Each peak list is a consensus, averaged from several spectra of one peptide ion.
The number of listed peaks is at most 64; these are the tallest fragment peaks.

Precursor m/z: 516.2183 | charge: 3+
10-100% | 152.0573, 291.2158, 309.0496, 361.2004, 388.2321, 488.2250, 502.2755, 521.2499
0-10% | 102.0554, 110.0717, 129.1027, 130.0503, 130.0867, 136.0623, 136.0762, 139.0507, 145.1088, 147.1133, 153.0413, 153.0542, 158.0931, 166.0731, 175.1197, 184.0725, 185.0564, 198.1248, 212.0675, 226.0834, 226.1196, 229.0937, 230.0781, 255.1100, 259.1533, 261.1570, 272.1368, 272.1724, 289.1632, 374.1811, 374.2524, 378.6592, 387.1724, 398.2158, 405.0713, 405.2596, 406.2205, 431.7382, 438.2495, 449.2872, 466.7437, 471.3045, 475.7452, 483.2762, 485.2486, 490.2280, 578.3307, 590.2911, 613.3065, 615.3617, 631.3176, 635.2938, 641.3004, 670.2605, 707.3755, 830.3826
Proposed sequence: [iTRAQ4plex]-NFDNS[Phospho]NENVNR
Certainty: 0.99
Competing matches: none in contention
PTMs: an iTRAQ 4-plex tag on the N-terminus and phosphorylation on S5 | Calculated mass: 1545.6331 Da | Share of listed intensity explained: 26% | Bonds covered: 9 of 10
Interpreted peaks:
  502.2755 y4
  388.2321 y3
  521.2499 b3
  289.1632 y2
  175.1197 y1
  102.0554 imm E
  259.1533 b1
  635.2938 b4
  145.1088 cleaved tag
  272.1368 y2-NH3
  631.3176 y5
  485.2486 y4-NH3
  406.2205 b2
  613.3065 y5-H2O
  158.0931 y1-NH3

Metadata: In terms of species, the sample is from Plasmodium falciparum. How were the ions fragmented? By HCD.